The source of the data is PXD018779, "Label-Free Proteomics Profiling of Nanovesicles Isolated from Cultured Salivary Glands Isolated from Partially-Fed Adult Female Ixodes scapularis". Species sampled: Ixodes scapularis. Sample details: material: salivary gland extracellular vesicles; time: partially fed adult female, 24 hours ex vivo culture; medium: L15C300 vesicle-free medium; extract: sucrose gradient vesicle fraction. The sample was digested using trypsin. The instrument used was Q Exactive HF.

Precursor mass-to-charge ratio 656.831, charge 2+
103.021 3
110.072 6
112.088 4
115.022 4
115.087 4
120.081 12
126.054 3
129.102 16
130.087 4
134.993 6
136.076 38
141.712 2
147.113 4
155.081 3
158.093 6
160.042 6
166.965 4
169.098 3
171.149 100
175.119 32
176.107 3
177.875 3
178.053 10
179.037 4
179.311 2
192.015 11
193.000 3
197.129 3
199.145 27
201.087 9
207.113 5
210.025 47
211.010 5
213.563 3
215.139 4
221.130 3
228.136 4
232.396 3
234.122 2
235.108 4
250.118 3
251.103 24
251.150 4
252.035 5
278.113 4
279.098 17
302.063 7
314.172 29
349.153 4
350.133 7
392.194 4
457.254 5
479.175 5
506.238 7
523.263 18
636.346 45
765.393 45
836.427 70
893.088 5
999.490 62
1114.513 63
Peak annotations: [(112.088, "imm(R-17)"), (136.076, "imm(Y)"), (158.093, "y1-17"), (171.149, "a2"), (175.119, "y1"), (199.145, "b2"), (201.087, "int. AE"), (207.113, "int. YA-28"), (228.136, "int. IN"), (235.108, "int. YA"), (250.118, "int. NY-28"), (251.103, "int. DY-28"), (278.113, "int. NY"), (279.098, "int. DY"), (314.172, "b3"), (349.153, "int. NYA"), (350.133, "int. DYA"), (392.194, "y3-17"), (479.175, "int. DYAE"), (506.238, "y4-17"), (523.263, "y4"), (636.346, "y5"), (765.393, "y6"), (836.427, "y7"), (999.490, "y8"), (1114.513, "y9")]
Candidate: VVDYAEINYAR
Conf.: very strong
Could also be: nothing close
Formula: C59H89N15O19; Calculated monoisotopic mass: 1311.6459 Da; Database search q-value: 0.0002; Source protein: Uncharacterized protein (IscW_ISCW009032, B7Q381); Location: 2754-2764; Organism: Ixodes scapularis; Observed mass: 1311.647 Da; Order not fixed by the main ion series: N8-A10